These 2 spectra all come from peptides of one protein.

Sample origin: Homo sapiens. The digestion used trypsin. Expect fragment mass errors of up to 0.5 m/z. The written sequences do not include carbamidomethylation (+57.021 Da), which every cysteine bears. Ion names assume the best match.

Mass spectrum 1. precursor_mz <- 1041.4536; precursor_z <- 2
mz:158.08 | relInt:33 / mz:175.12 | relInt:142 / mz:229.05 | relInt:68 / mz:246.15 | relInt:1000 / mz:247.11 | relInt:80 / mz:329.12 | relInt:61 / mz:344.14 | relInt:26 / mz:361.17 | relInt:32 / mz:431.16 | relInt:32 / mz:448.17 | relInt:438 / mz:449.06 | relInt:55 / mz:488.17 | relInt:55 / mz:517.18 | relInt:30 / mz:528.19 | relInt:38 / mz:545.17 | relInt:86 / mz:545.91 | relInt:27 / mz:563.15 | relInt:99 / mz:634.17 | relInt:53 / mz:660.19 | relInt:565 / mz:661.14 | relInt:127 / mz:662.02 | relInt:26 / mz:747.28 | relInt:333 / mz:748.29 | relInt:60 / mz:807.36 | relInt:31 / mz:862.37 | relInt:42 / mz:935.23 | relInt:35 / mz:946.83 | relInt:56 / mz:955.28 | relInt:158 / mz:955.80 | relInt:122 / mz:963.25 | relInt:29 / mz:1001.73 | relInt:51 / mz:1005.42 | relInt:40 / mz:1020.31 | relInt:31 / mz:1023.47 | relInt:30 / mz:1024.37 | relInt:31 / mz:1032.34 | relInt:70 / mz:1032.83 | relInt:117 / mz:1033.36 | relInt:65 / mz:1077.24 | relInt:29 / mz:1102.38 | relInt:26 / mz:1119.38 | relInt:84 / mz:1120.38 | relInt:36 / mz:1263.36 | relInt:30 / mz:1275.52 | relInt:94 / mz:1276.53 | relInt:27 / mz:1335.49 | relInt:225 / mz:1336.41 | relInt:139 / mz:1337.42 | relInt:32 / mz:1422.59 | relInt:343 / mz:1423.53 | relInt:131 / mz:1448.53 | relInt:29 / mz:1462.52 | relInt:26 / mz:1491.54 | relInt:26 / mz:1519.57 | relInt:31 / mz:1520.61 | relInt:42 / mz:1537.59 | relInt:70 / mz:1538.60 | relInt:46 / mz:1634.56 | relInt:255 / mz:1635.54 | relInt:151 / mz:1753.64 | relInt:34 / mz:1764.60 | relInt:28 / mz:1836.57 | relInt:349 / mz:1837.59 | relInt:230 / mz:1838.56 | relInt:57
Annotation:
y1 +R: 175.12
y2 +A: 246.15
y3 +D: 361.17
y4 +S: 448.17
y5 +D: 563.15
y6 +A: 634.17
y7 +L: 747.28
y8 +D: 862.37
y9 +E[+14.0157]: 1005.42
y10 +N: 1119.38
y12 +GV: 1275.52
y13 +F: 1422.59
y14 +D: 1537.59
y16 +SE: 1753.64
y17++ +R: 955.28
b3 +GDR: 329.12
b5 +SE: 545.17
b6 +D: 660.19
b7 +F: 807.36
b9 +GV: 963.25
b12 +NE[+14.0157]D: 1335.49
b13 +L: 1448.53
b15 +AD: 1634.56
b17 +SD: 1836.57
y1-NH3: 158.08
y2-NH3: 229.05
y3-NH3: 344.14
y4-NH3: 431.16
y10-NH3: 1102.38
y14-NH3: 1520.61
b5-NH3: 528.19
a5: 517.18
a14: 1491.54
prec-H2O++: 1032.34
y4 iso1: 449.06
b6 iso1: 661.14
y7 iso1: 748.29
y10 iso1: 1120.38
y12 iso1: 1276.53
b12 iso1: 1336.41
y13 iso1: 1423.53
y14 iso1: 1538.60
b15 iso1: 1635.54
b17 iso1: 1837.59
Best hit: GDRSEDFGVNE[+14.0157]DLADSDAR
Match probability: 0.85
Other contenders: n/a

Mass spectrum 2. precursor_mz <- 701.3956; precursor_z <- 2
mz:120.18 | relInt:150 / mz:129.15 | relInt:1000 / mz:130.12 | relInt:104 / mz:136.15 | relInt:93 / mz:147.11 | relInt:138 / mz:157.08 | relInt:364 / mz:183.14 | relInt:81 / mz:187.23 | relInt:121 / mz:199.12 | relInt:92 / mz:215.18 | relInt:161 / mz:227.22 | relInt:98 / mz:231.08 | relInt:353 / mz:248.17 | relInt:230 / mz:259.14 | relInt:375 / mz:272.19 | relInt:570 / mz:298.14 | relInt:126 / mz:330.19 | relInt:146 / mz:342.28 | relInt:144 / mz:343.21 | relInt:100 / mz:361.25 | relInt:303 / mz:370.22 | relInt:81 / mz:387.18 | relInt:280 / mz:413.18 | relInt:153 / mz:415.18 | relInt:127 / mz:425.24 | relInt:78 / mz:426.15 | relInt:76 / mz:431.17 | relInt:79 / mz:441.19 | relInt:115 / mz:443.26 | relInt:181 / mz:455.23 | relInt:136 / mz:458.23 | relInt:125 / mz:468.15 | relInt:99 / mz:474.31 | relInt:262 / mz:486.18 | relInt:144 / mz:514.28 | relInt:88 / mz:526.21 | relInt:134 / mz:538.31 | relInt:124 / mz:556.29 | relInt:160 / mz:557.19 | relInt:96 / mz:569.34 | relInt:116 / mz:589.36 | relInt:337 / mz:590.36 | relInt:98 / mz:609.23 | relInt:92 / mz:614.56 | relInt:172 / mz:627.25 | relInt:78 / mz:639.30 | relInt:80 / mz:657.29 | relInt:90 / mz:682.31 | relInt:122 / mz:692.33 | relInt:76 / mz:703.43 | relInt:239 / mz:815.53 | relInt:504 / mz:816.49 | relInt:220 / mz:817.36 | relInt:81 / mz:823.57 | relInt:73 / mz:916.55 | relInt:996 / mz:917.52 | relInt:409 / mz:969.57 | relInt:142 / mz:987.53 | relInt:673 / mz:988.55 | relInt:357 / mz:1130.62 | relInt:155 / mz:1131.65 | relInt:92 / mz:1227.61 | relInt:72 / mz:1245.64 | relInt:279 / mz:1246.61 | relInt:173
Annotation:
y1 +K: 147.11
y2 +T: 248.17
y3 +L: 361.25
y4 +I: 474.31
y5 +D: 589.36
y7 +II: 815.53
y8 +T: 916.55
y9 +A: 987.53
y10 +E[+14.0157]: 1130.62
y11 +D: 1245.64
b2 +GV: 157.08
b3 +D: 272.19
b4 +E[+14.0157]: 415.18
b5 +A: 486.18
y2-NH3: 231.08
y9-H2O: 969.57
b5-H2O: 468.15
b7-H2O: 682.31
a2: 129.15
a4: 387.18
a5: 458.23
prec-H2O++: 692.33
y5 iso1: 590.36
y7 iso1: 816.49
y8 iso1: 917.52
y9 iso1: 988.55
y10 iso1: 1131.65
y11 iso1: 1246.61
Best hit: GVDE[+14.0157]ATIIDILTK
Match probability: 0.90
Other contenders: n/a

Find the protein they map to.
Annexin A1 (ANXA1, P04083).

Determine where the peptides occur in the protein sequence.
GVDEATIIDILTK (59-71), GDRSEDFGVNEDLADSDAR (186-204).

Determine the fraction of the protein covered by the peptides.
Coverage: 32 of 346 residues, 9%.